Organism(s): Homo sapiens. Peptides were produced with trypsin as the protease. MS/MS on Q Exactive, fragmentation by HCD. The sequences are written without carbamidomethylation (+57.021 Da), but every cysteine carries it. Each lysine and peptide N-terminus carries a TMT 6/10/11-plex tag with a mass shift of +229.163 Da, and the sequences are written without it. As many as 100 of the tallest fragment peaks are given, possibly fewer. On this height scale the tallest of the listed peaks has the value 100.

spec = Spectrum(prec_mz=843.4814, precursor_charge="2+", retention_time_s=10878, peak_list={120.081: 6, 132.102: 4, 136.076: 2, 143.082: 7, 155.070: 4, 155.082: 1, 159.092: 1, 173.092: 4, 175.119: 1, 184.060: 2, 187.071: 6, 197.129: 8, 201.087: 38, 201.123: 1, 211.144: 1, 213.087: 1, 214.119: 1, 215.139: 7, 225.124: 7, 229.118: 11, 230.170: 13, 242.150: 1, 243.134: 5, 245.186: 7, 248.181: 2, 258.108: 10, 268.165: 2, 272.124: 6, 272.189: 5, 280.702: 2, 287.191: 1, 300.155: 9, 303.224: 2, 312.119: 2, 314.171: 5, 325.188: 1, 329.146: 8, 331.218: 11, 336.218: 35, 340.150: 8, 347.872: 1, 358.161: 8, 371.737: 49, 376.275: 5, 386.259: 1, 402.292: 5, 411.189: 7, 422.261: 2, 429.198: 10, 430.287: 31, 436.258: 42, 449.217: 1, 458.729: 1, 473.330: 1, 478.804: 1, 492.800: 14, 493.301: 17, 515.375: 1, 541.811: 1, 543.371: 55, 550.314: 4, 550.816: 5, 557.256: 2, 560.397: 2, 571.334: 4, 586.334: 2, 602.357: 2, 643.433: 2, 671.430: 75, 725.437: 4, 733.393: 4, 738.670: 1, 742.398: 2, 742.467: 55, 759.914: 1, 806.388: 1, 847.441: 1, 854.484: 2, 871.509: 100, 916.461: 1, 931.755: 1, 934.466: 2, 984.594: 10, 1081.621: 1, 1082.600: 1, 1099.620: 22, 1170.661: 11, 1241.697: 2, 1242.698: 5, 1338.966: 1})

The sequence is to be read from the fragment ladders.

A precursor at m/z 843.4814 with charge 2+ means a neutral mass of 1684.948 Da.

Beginning at a proton (1.007), read the b ions from the N-terminus:
b1 331.218: +330.211 = T with the terminal +229.16
b2 430.287: +99.069 = V
b3 543.371: +113.084 = L/I
b4 671.430: +128.059 = Q
b5 742.467: +71.037 = A
b6 871.509: +129.042 = E
b7 984.594: +113.085 = L/I
b8 1099.620: +115.026 = D
b9 1170.661: +71.041 = A
b10 1241.697: +71.036 = A
Going from the last b ion to the whole peptide (MH+ minus water): 426.25 = an unread stretch

Result: TVLQAELDAA(426.25 Da), incomplete where a mass is shown. Read L as L or I.

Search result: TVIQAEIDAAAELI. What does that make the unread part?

AELI accounts for the 426.25 gap (calc. 426.248).
The peptide's calculated mass is 1684.945 Da.

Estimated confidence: 99%
Labelled peaks:
mz,ion
132.102,y1
245.186,y2
331.218,b1
430.287,b2
543.371,b3
671.430,b4
742.467,b5
871.509,b6
984.594,b7
1099.620,b8
1170.661,b9
1241.697,b10
725.437,b5-NH3
854.484,b6-NH3
1082.600,b8-NH3
303.224,a1
402.292,a2
515.375,a3
643.433,a4
143.082,int AA
173.092,int AE-CO
187.071,int DA
201.087,int AE
201.123,int ID-CO
214.119,int AAA
215.139,int EI-CO
225.124,int EI-H2O
229.118,int ID
242.150,int IQ
243.134,int EI
258.108,int DAA
272.124,int AAE
300.155,int IDA
314.171,int AEI
329.146,int QAE
340.150,int EID-H2O
358.161,int EID
429.198,int AEID
230.170,tag ion